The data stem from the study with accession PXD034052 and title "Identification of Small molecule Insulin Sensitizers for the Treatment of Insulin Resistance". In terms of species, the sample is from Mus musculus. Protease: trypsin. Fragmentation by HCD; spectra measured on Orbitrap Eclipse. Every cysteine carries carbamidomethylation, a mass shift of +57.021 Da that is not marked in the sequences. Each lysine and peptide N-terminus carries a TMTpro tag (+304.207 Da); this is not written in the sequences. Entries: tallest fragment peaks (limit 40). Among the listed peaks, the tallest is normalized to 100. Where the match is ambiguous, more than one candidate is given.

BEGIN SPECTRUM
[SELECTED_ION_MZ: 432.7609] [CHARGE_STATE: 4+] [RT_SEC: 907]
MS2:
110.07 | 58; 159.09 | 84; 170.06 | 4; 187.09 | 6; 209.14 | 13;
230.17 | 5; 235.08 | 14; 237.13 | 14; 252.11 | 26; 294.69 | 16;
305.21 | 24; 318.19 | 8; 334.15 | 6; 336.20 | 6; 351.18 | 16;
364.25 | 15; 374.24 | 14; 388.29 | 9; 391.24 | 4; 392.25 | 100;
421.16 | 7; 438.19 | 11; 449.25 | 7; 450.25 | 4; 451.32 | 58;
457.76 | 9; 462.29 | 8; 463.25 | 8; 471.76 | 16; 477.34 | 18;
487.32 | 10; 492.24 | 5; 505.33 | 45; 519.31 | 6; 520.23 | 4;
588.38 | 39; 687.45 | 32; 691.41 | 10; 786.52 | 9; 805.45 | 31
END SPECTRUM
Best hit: SIWNHVVHK
Probability correct: 99%
Elemental formula: C68[13C]14H128N18[15N]4O18; Error: +1.0 ppm; Share of listed intensity explained: 87%; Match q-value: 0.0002; Protein match: Acyl-CoA 6-desaturase (Fads2, Q9Z0R9); Location: 191-199; Species: Mus musculus; Observed mass: 1727.014 Da
Fragment annotation: y1 +K 451.32, y2 +H 588.38, y2++ 294.69, y3 +V 687.45, y4 +V 786.52, y5++ +H 462.29, y6++ +N 519.31, b1 +S 392.25, b2 +I 505.33, b3 +W 691.41, b4 +N 805.45, b5++ +H 471.76, b2-H2O 487.32, b5-NH3++ 463.25, a1 364.25, a2 477.34, int(HV-CO) 209.14, int(HV) 237.13, int(NH) 252.11, int(HVV) 336.20, int(NHV) 351.18, int(WNH) 438.19, int(NHVV) 450.25, imm(H) 110.07, imm(W) 159.09, cleaved tag 305.21